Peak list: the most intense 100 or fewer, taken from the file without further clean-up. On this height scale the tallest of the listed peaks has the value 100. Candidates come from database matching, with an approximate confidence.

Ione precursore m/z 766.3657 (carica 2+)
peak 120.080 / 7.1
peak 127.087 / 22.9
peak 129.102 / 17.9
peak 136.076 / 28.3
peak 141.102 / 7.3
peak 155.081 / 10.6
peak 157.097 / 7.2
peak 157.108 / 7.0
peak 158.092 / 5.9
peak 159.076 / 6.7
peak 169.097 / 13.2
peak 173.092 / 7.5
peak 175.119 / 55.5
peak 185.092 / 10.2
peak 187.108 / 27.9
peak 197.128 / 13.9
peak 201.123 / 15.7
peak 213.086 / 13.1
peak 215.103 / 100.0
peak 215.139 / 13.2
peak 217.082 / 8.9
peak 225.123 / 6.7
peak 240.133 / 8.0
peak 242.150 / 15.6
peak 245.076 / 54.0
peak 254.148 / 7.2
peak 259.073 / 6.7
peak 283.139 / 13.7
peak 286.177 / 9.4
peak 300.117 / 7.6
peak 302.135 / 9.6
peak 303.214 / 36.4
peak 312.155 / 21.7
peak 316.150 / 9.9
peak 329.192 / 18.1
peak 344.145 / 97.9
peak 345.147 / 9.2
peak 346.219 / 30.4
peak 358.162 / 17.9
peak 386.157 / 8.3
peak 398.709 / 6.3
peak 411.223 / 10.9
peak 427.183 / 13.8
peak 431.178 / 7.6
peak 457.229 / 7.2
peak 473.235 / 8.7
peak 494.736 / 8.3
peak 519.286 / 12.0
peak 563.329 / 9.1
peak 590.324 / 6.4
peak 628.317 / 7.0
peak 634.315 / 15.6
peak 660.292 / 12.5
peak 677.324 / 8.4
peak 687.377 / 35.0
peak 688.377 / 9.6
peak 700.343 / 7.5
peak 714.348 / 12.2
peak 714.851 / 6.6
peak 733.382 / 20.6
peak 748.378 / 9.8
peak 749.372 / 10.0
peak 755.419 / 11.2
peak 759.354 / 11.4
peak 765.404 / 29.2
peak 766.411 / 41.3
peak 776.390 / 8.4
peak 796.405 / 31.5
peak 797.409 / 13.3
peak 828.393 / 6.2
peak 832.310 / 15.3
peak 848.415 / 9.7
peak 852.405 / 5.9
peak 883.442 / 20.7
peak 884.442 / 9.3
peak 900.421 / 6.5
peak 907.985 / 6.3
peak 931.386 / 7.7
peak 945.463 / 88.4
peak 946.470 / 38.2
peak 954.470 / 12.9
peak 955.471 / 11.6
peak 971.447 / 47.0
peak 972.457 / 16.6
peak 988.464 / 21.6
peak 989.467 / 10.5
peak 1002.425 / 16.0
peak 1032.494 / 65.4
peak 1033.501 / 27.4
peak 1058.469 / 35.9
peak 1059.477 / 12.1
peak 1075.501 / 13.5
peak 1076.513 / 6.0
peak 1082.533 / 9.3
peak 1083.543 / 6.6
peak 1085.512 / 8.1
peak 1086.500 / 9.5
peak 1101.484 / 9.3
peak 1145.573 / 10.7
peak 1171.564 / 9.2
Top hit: not identified
Observed mass: 1530.717 Da

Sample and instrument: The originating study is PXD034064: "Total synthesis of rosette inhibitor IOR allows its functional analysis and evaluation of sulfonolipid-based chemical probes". Photoaffinity probe (7.5 µM) labelling with UV crosslinking, then click chemistry to biotin-TAMRA. Streptavidin enrichment with on-bead trypsin/Lys-C digestion, or in-gel digestion. Nano-LC on a 50 cm C18 column, DDA on Q Exactive Plus/HF. Digestion enzyme: trypsin.